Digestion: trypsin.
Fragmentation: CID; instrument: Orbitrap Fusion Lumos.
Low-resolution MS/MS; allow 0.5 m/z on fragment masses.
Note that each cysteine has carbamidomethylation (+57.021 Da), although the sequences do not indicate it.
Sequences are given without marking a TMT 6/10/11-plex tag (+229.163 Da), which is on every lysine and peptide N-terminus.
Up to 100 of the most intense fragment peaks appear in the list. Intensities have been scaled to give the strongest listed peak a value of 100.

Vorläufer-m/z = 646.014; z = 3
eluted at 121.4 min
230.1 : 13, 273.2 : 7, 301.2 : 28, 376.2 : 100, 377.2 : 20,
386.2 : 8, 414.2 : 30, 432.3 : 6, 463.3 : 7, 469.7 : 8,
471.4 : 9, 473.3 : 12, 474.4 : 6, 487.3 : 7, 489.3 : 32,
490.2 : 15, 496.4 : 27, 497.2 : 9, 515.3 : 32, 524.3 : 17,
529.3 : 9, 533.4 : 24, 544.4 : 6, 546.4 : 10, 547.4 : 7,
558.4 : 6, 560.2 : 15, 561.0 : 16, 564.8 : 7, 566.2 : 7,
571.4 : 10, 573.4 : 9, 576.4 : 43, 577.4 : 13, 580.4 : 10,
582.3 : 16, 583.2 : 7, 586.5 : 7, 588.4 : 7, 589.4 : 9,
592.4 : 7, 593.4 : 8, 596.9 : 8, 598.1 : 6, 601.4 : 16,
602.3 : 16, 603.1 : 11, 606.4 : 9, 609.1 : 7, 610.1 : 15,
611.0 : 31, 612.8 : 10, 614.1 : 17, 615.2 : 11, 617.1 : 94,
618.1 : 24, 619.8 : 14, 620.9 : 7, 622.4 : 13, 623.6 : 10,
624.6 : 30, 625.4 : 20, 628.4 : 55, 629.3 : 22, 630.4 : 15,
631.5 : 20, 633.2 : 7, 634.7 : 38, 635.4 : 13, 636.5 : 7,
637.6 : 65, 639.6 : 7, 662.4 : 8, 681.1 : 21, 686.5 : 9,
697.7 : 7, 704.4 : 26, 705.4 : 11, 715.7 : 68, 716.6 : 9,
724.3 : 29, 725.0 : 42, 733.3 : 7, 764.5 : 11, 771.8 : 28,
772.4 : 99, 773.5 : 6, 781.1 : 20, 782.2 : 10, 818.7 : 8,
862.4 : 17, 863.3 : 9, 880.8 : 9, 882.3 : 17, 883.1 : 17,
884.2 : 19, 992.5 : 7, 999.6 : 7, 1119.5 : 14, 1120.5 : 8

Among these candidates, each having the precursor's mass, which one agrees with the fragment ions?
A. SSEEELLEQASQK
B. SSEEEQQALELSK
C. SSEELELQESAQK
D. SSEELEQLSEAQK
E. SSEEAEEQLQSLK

E, SSEEAEEQLQSLK. Ion matches (b and y): 5 for A, 9 for B, 4 for C, 5 for D and 12 for E.

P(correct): 0.99
Annotation:
376.2  y1
489.3  y2
576.4  y3
704.4  y4
473.3  y6²⁺
637.6  y9²⁺
662.4  b4
733.3  b5
862.4  b6
496.4  b7²⁺
1119.5  b8
560.2  b8²⁺
617.1  b9²⁺
681.1  b10²⁺
724.3  b11²⁺
781.1  b12²⁺
471.4  y2-H2O
558.4  y3-H2O
386.2  b2-H2O
515.3  b3-H2O
487.3  b7-H2O²⁺
377.2  y1 iso1
577.4  y3 iso1
705.4  y4 iso1
863.3  b6 iso1
1120.5  b8 iso1